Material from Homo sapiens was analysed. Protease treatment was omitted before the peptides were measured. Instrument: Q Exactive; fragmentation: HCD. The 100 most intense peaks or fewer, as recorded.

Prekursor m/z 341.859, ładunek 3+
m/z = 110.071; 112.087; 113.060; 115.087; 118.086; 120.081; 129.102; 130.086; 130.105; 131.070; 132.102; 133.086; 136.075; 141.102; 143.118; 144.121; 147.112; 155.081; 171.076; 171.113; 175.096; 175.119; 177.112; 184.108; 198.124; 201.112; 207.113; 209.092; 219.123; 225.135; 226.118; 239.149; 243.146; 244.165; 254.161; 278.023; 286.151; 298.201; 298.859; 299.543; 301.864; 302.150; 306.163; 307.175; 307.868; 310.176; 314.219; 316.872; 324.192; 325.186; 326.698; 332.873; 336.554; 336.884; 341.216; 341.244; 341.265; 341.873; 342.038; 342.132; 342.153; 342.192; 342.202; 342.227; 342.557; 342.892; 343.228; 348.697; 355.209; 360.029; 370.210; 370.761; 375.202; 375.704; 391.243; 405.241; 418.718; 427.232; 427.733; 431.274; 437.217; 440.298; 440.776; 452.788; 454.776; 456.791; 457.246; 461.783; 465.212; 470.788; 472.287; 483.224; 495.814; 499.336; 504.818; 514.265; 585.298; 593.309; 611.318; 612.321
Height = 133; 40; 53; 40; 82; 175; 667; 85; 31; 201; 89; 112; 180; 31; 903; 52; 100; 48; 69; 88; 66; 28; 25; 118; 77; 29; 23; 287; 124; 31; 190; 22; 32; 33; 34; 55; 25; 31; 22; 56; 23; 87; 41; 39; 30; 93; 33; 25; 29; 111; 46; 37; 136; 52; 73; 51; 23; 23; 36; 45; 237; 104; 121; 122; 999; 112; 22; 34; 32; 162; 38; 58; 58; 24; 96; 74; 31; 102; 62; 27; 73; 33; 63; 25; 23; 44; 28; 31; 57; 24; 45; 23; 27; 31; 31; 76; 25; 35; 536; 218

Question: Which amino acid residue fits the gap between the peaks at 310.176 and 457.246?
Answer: The interval measures 147.070 and matches phenylalanine (F), residue mass 147.068.

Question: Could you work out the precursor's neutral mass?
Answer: 1022.555 Da, the result of (m/z minus 1.00728) times 3.

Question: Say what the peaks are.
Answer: 147.112 -> y1+ +K, 310.176 -> y2+ +Y, 457.246 -> y3+ +F, 514.265 -> y4+ +G, 611.318 -> y5+ +P, 306.163 -> y5++, 370.210 -> y6++ +K, 427.232 -> y7++ +N, 171.113 -> b2+ +GI, 129.102 -> y1-H2O+, 130.086 -> y1-NH3+, 418.718 -> y7-NH3++, 198.124 -> b4-H2O++, 348.697 -> b7-H2O++, 143.118 -> a2+, 302.150 -> internal-PGF, 465.212 -> internal-PGFY, 120.081 -> imm F, 136.075 -> imm Y, 130.105 -> y1-H2O+ M+1, 144.121 -> a2+ M+1, 427.733 -> y7++ M+1, 612.321 -> y5+ M+1

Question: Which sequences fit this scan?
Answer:
1. GINKPGFYK 99%

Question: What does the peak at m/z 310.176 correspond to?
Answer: m/z 310.176 is due to y2+, that is, the last 2 residues (YK), charge 1+.

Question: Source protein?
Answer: Whirlin (WHRN, Q9P202), residues 398 to 406.